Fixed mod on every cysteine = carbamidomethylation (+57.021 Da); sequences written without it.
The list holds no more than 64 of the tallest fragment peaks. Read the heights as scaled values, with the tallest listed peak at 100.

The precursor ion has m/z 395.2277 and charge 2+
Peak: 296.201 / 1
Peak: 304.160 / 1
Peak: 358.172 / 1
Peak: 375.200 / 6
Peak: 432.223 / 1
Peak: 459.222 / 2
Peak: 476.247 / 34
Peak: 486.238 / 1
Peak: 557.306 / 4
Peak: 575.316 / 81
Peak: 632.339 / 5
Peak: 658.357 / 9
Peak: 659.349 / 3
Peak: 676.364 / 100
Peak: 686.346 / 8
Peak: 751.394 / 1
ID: ITVTAER
Probability: 99%
Also possible: nothing close
Modifications: none
Chemical formula: C33H60N10O12
Precursor error: +2.1 ppm
Matched intensity: 92%
Bonds covered: 5 of 6
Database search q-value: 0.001
Precursor neutral mass: 788.441 Da
Residues the ladder does not order: E6-R7
Labelled peaks: y2 +ER at 304.160, y3 +A at 375.200, y4 +T at 476.247, y5 +V at 575.316, y6 +T at 676.364, y3-NH3 at 358.172, y4-NH3 at 459.222, y5-H2O at 557.306, y6-H2O at 658.357, b3-H2O at 296.201

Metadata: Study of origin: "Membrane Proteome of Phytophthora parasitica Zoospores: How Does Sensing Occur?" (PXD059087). Species sampled: Phytophthora nicotianae. The sample: material: zoospore cell body membrane fraction; time: zoospore stage; medium: V8 liquid medium, then 2% water agar for 7 days, zoospores released in water; extract: membrane-enriched (Mem-PER), SDS-PAGE gel band in-gel tryptic digest. The protease used was trypsin. The instrument used was timsTOF Pro.